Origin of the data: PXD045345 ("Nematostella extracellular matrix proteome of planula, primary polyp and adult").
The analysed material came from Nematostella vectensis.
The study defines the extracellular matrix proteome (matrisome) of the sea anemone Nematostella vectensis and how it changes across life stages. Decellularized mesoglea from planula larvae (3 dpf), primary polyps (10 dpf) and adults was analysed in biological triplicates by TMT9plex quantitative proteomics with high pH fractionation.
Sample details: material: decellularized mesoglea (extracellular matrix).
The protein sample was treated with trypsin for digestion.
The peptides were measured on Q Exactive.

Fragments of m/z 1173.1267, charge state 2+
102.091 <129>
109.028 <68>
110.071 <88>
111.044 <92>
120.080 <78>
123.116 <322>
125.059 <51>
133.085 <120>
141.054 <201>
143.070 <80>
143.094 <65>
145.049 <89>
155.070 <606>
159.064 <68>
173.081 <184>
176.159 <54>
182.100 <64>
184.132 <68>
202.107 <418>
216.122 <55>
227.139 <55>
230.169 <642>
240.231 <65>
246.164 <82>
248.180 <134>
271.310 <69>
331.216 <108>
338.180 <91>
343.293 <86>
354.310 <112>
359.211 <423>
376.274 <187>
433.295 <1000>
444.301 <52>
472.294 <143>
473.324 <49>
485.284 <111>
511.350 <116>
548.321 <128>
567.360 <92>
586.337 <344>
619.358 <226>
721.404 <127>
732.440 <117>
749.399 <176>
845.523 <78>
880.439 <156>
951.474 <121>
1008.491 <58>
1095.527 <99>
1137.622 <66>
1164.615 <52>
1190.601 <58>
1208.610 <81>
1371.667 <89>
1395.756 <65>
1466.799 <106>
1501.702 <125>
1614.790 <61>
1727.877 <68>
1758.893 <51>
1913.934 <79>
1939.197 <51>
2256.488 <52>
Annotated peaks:
376.27	y1+ +K[+229.1629]
433.30	y2+ +G
548.32	y3+ +D
619.36	y4+ +A
732.44	y5+ +I
845.52	y6+ +L
1137.62	y8+ +YE
359.21	b1+ +[+229.1629]-E
472.29	b2+ +I
586.34	b3+ +N
749.40	b4+ +Y
880.44	b5+ +M
951.47	b6+ +A
1008.49	b7+ +G
1095.53	b8+ +S
1208.61	b9+ +L
1371.67	b10+ +Y
1190.60	b9-H2O+
331.22	a1+
444.30	a2+
721.40	a4+
1164.62	precursor-NH3++
230.17	whole tag
Candidates, best first:
1) [+229.1629]-EINYMAGSLYELIADGK[+229.1629], near certain, 99%
Modified residues: a TMT 6/10/11-plex tag on the N-terminus and a TMT 6/10/11-plex tag on K17
Calculated mass: 2344.2390 Da
Mass error: -0.1 ppm
Cleavages seen: 16 of 16
Taxon: Nematostella vectensis